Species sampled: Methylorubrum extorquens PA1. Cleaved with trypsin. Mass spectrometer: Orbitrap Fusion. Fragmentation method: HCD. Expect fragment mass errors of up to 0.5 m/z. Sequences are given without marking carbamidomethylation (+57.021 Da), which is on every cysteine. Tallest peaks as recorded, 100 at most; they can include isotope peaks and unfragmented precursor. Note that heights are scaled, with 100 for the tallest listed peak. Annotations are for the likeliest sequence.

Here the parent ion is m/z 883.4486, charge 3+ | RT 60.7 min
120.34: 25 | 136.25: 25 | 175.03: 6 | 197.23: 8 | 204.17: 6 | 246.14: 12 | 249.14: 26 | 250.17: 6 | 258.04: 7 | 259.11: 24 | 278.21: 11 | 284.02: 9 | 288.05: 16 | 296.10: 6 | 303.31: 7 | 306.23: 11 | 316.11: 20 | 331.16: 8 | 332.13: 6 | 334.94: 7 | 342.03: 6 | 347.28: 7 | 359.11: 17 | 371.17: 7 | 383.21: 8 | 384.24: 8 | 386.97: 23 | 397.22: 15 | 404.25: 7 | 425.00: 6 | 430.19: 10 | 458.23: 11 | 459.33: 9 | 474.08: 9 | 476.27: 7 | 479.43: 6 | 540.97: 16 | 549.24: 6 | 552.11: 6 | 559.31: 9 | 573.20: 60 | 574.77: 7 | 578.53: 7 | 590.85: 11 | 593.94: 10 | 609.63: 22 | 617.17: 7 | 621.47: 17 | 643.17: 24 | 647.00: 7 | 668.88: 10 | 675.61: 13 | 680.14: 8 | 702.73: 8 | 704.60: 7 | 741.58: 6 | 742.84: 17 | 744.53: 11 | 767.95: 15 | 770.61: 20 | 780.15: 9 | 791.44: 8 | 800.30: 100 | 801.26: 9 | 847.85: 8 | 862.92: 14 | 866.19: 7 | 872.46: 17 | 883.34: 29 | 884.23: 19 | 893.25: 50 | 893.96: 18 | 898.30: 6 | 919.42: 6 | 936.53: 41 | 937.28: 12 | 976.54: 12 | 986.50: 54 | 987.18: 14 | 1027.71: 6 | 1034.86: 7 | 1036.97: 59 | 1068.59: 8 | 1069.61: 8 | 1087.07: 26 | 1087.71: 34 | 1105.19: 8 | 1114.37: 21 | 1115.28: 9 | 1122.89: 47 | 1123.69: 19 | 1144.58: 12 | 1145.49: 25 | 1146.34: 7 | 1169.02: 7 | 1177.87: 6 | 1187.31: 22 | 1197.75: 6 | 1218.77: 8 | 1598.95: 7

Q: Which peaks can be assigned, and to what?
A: 246.14 -> y2, 249.14 -> a2, 259.11 -> b2-H2O, 306.23 -> a3, 316.11 -> b3-H2O, 347.28 -> y3, 458.23 -> b5-H2O, 476.27 -> b5, 549.24 -> a6, 559.31 -> b6-H2O, 609.63 -> y13++, 675.61 -> y7, 800.30 -> y17++, 866.19 -> b18++, 893.25 -> y18++, 936.53 -> y19++, 986.50 -> y20++, 1027.71 -> y21-H2O++, 1036.97 -> y21++, 1087.07 -> y22++, 1122.89 -> y23++, 1598.95 -> y17

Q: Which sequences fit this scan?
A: EFGAATTVSWPVGQGGKGNEGVTATVK
Reliability: 99%

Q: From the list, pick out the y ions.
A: y2, y3, y7, y13, y17, y18, y19, y20, y21, y22 and y23.

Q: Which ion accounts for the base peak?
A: m/z 800.30 corresponds to y17++, i.e. the last 17 residues (PVGQGGKGNEGVTATVK), charge 2+.